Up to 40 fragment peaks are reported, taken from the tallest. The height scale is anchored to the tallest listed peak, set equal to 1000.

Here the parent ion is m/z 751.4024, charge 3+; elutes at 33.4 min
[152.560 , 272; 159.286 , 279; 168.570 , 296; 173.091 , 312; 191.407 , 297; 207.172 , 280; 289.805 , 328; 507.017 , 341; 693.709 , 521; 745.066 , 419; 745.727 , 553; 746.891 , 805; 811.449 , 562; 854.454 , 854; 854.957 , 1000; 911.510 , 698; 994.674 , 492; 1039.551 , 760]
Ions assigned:
746.891: y15++
854.454: y17++
1039.551: y21++
173.091: b2
745.066: precursor-NH3+++
854.957: y17++ 13C
Hits:
#1 ATADAISKAATGSRFGDVSGIVR as its M+2 isotope [0.60]
#2 anything else [0.40]
Neutral mass: 2251.185 Da (M+2 peak)

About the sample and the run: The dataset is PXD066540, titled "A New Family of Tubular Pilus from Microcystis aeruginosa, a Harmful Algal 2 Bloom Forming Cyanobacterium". The sample originates from Microcystis aeruginosa PCC 7806SL. Recorded for this sample: strain: PCC 7806SL; material: isolated CT pili, SDS-PAGE gel band; extract: in-gel trypsin digest. The sample was digested using trypsin. How were the spectra acquired? On Orbitrap Fusion Lumos, using HCD.